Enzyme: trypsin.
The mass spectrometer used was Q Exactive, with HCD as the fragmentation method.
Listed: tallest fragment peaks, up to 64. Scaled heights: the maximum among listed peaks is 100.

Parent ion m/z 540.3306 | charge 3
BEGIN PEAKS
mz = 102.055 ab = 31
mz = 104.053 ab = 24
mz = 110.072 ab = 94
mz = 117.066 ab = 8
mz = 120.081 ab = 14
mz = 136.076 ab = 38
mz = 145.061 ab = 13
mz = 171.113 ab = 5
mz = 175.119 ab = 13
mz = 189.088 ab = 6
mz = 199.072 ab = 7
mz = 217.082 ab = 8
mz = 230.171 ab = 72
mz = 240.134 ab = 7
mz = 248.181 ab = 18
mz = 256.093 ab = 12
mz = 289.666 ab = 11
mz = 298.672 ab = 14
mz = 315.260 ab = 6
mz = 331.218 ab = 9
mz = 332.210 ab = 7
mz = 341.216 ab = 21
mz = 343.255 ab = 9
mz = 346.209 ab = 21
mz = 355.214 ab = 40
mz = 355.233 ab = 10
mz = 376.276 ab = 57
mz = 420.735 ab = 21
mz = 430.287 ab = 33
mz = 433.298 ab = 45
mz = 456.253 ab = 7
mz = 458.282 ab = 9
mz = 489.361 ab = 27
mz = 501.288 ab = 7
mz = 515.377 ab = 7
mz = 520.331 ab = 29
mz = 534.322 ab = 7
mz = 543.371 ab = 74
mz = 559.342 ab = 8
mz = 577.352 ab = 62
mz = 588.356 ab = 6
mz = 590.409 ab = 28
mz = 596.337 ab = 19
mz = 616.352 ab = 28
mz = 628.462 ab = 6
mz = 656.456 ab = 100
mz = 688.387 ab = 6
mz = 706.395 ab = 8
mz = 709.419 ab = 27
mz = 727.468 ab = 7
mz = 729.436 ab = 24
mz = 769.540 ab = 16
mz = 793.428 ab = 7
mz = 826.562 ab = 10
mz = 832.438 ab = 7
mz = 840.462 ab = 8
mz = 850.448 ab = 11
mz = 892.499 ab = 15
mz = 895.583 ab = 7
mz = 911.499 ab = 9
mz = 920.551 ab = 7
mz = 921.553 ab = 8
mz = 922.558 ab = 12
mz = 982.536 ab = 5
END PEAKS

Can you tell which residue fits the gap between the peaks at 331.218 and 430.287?
The interval measures 99.069 and matches valine (V), residue mass 99.068.

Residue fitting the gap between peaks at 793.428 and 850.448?
The residue mass of glycine (G) is 57.021, which matches the gap of 57.020.

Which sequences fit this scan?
{"(+229.16)-TVILIGSEGSGK(+229.16)": 0.99}

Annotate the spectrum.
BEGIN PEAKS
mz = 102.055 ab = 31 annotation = Imm-E
mz = 104.053 ab = 24 annotation = unknown
mz = 110.072 ab = 94 annotation = unknown
mz = 117.066 ab = 8 annotation = unknown
mz = 120.081 ab = 14 annotation = unknown
mz = 136.076 ab = 38 annotation = unknown
mz = 145.061 ab = 13 annotation = unknown
mz = 171.113 ab = 5 annotation = unknown
mz = 175.119 ab = 13 annotation = unknown
mz = 189.088 ab = 6 annotation = unknown
mz = 199.072 ab = 7 annotation = unknown
mz = 217.082 ab = 8 annotation = unknown
mz = 230.171 ab = 72 annotation = cleaved tag
mz = 240.134 ab = 7 annotation = unknown
mz = 248.181 ab = 18 annotation = unknown
mz = 256.093 ab = 12 annotation = unknown
mz = 289.666 ab = 11 annotation = unknown
mz = 298.672 ab = 14 annotation = unknown
mz = 315.260 ab = 6 annotation = unknown
mz = 331.218 ab = 9 annotation = b1
mz = 332.210 ab = 7 annotation = unknown
mz = 341.216 ab = 21 annotation = unknown
mz = 343.255 ab = 9 annotation = unknown
mz = 346.209 ab = 21 annotation = unknown
mz = 355.214 ab = 40 annotation = unknown
mz = 355.233 ab = 10 annotation = unknown
mz = 376.276 ab = 57 annotation = y1
mz = 420.735 ab = 21 annotation = unknown
mz = 430.287 ab = 33 annotation = b2
mz = 433.298 ab = 45 annotation = y2
mz = 456.253 ab = 7 annotation = unknown
mz = 458.282 ab = 9 annotation = unknown
mz = 489.361 ab = 27 annotation = unknown
mz = 501.288 ab = 7 annotation = unknown
mz = 515.377 ab = 7 annotation = a3
mz = 520.331 ab = 29 annotation = y3
mz = 534.322 ab = 7 annotation = unknown
mz = 543.371 ab = 74 annotation = b3
mz = 559.342 ab = 8 annotation = y4-H2O
mz = 577.352 ab = 62 annotation = y4
mz = 588.356 ab = 6 annotation = unknown
mz = 590.409 ab = 28 annotation = unknown
mz = 596.337 ab = 19 annotation = unknown
mz = 616.352 ab = 28 annotation = unknown
mz = 628.462 ab = 6 annotation = a4
mz = 656.456 ab = 100 annotation = b4
mz = 688.387 ab = 6 annotation = y5-H2O
mz = 706.395 ab = 8 annotation = y5
mz = 709.419 ab = 27 annotation = unknown
mz = 727.468 ab = 7 annotation = unknown
mz = 729.436 ab = 24 annotation = unknown
mz = 769.540 ab = 16 annotation = b5
mz = 793.428 ab = 7 annotation = y6
mz = 826.562 ab = 10 annotation = b6
mz = 832.438 ab = 7 annotation = y7-H2O
mz = 840.462 ab = 8 annotation = unknown
mz = 850.448 ab = 11 annotation = y7
mz = 892.499 ab = 15 annotation = unknown
mz = 895.583 ab = 7 annotation = b7-H2O
mz = 911.499 ab = 9 annotation = unknown
mz = 920.551 ab = 7 annotation = unknown
mz = 921.553 ab = 8 annotation = unknown
mz = 922.558 ab = 12 annotation = unknown
mz = 982.536 ab = 5 annotation = unknown
END PEAKS

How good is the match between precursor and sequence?
The m/z should be 540.3308 in theory, so the error is -0.5 ppm.

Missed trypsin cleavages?
Missed sites: 0.

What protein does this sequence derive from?
NACHT domain-containing protein (I3KL60), residues 66 to 77.